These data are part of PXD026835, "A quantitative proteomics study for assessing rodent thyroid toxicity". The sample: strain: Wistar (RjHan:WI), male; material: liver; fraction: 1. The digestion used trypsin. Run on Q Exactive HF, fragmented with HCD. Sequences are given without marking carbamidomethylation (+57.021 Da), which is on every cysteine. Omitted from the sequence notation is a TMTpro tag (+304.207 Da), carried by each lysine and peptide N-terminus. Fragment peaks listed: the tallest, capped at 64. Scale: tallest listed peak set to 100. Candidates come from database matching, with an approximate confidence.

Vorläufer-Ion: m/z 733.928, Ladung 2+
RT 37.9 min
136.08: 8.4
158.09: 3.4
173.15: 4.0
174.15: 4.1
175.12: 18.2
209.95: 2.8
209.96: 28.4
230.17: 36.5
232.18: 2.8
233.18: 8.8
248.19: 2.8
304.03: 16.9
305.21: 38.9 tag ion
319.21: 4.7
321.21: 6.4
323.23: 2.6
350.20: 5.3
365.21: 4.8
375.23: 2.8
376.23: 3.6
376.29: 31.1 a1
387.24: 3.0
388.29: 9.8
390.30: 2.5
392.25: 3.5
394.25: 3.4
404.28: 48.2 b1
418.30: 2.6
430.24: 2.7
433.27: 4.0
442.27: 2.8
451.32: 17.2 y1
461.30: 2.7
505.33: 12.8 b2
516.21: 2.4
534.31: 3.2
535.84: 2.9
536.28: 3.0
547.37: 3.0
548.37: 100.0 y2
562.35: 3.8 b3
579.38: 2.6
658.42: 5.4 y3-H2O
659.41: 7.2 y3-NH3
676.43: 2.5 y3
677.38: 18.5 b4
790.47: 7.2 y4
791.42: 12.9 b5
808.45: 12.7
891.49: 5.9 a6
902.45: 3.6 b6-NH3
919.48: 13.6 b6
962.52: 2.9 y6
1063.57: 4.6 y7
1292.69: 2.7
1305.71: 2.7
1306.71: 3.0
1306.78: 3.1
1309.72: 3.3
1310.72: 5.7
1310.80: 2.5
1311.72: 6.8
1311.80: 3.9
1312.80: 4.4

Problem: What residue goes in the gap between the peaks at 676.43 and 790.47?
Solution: Peak-to-peak difference 114.04; matches asparagine (N), residue mass 114.04.

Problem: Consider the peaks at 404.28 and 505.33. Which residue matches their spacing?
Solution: A gap of 101.05 fits threonine (T), residue mass 101.05.

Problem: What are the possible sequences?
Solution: VTGDNQPK (almost certain)

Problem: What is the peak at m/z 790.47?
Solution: The signal at m/z 790.47 is annotated y4: the last 4 residues (NQPK), charge 1+.

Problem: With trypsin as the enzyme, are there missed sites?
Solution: No, none.

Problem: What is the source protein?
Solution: Signal recognition particle subunit SRP72 (rCG_57035, A6JCW4), residues 556 to 563; it is shared, with other genes numbering 2.